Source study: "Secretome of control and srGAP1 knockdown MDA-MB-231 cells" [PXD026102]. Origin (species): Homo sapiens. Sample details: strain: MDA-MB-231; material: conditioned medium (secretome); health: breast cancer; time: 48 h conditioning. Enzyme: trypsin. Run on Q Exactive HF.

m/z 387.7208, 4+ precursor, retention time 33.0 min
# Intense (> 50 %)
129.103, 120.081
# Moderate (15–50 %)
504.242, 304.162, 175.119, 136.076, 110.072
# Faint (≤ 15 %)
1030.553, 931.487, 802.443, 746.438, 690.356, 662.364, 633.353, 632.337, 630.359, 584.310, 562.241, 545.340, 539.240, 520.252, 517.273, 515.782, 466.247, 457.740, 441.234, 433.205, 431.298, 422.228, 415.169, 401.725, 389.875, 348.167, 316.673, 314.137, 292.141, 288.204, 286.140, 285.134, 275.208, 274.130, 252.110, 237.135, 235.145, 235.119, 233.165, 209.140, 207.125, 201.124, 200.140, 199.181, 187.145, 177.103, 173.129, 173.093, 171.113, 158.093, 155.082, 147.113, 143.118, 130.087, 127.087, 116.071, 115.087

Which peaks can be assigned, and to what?
  175.119 y1+
  304.162 y2+
  433.205 y3+
  504.242 y4+
  632.337 y5+
  316.673 y5++
  802.443 y7+
  401.725 y7++
  931.487 y8+
  466.247 y8++
  1030.553 y9+
  515.782 y9++
  584.310 y10++
  389.875 y10+++
  422.228 y11+++
  441.234 y12+++
  158.093 y1-NH3+
  199.181 a2+
  286.140 int. VEG
  292.141 int. GPH
  520.252 int. PHVEG
  110.072 imm(H)

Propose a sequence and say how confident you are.
LLGPHVEGLKAEER (99%)

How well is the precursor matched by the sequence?
The calculated m/z equals 387.7190; accordingly, the error equals +4.7 ppm.

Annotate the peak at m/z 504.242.
Peak at m/z 504.242, assigned y4+: the last 4 residues (AEER), charge 1+.

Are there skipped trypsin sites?
n = 1; after K10.